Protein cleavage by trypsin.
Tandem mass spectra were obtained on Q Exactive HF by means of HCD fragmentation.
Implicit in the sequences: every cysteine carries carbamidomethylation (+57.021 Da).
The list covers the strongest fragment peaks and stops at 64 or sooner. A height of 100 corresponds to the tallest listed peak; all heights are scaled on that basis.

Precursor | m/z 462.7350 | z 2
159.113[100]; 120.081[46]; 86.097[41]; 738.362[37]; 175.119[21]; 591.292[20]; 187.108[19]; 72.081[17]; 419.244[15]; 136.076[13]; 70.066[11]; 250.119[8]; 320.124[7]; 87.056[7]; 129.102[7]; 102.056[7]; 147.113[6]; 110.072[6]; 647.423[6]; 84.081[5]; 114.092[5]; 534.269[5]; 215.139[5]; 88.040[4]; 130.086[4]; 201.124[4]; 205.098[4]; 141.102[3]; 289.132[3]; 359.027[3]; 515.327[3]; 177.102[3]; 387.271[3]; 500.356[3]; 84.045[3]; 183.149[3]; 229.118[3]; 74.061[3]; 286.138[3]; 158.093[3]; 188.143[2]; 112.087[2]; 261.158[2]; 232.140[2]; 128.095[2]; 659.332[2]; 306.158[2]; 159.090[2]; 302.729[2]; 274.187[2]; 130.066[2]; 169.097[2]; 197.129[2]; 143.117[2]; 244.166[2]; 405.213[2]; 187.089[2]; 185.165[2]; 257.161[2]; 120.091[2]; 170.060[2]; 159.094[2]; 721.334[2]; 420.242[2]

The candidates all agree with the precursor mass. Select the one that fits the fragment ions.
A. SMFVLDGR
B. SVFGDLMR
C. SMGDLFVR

Final answer: B, SVFGDLMR.

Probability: 0.99
Ion assignments:
imm V	72.08
imm L/I	86.10
imm D	88.04
imm R-17	112.09
imm F	120.08
y1-17	158.09
a2	159.11
b2-18	169.10
y1	175.12
int FG-28	177.10
b2	187.11
int DL-28	201.12
int FG	205.10
int DL	229.12
int GDL	286.14
y2-17	289.13
y2	306.16
int FGD	320.12
y3	419.24
y4	534.27
y5	591.29
y6-17	721.33
y6	738.36